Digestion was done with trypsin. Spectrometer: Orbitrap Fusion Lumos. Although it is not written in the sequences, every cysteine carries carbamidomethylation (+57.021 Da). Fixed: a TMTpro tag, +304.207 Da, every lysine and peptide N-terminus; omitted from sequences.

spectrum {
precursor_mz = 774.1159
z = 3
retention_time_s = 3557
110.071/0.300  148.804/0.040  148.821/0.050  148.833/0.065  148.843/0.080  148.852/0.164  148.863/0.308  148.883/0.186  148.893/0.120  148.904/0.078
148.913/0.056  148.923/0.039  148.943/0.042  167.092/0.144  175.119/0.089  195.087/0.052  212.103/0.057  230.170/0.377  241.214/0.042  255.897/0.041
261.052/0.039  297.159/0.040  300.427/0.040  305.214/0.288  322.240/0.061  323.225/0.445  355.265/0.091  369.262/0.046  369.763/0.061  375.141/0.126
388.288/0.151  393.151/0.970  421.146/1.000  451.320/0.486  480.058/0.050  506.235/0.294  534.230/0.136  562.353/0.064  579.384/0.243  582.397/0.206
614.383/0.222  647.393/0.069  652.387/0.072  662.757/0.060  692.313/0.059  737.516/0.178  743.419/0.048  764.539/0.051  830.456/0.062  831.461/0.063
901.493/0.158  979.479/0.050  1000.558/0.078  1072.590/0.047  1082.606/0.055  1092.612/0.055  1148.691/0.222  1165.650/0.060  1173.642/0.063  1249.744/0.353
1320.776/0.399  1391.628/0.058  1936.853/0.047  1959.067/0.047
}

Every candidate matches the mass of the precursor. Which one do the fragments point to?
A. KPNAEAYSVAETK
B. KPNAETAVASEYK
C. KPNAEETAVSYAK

B = KPNAETAVASEYK.

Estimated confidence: near certain, 99%
What each peak is: 451.32: y1 | 614.38: y2 | 743.42: y3 | 830.46: y4 | 901.49: y5 | 1000.56: y6 | 737.52: b1 | 369.26: b1²⁺ | 1148.69: b5 | 1249.74: b6 | 1320.78: b7 | 305.21: cleaved tag | 831.46: y4 isotope